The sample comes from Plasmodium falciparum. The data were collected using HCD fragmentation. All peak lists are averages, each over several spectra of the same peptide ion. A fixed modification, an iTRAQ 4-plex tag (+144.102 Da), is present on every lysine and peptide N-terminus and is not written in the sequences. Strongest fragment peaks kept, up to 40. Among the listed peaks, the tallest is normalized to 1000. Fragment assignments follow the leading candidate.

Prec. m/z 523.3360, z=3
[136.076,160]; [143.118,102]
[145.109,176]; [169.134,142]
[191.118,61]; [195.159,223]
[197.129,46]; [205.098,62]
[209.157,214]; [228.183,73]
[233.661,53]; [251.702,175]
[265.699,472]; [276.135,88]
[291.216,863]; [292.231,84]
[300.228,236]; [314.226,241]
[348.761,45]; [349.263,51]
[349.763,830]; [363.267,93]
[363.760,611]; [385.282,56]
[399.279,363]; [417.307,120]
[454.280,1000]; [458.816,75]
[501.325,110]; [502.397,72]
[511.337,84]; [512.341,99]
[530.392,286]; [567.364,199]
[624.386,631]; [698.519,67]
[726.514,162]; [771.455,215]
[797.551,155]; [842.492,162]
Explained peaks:
y1	291.216
y2	454.280
y3	567.364
y4	624.386
y5	771.455
y6	842.492
b1	417.307
b1²⁺	209.157
b2	530.392
b2²⁺	265.699
b3²⁺	314.226
b4	726.514
b4²⁺	363.760
b5	797.551
b5²⁺	399.279
b7²⁺	501.325
a2	502.397
a4	698.519
int. PV-CO	169.134
int. PV	197.129
int. FG	205.098
int. AFG	276.135
immonium Y	136.076
whole tag	145.109
Candidate peptides:
  KLPVAFGLYK | firm
Modified residues: only the fixed ones
Formula: C69[13C]9H126N15[15N]3O15
Share of listed intensity explained: 74%
Cleavages seen: 9 of 9
Order not fixed by the main ion series: none